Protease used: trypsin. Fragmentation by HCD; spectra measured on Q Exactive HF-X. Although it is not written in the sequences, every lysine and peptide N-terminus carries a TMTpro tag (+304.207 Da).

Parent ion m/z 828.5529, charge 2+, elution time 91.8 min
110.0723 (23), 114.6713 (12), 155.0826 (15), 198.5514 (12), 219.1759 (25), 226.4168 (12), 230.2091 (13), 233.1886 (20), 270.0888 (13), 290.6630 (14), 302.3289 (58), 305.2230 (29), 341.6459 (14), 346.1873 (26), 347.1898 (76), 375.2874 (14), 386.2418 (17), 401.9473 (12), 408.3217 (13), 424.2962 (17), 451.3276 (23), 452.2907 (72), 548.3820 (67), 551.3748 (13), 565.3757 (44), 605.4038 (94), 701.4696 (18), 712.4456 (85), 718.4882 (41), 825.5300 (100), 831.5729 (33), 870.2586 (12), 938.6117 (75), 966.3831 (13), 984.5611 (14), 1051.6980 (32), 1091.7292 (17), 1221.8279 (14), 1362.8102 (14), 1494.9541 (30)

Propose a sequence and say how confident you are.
{"FLFILLGPK": "99%"}

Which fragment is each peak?
b4 825.5300
y3 605.4038
b3 712.4456
b5 938.6117
b1 452.2907
y2 548.3820
b2 565.3757
y4 718.4882
y5 831.5729
b6 1051.6980
y1 451.3276
y4-NH3 701.4696
a1 424.2962
y7 1091.7292
int. GP 155.0826

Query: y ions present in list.
y1, y2, y3, y4, y5 and y7.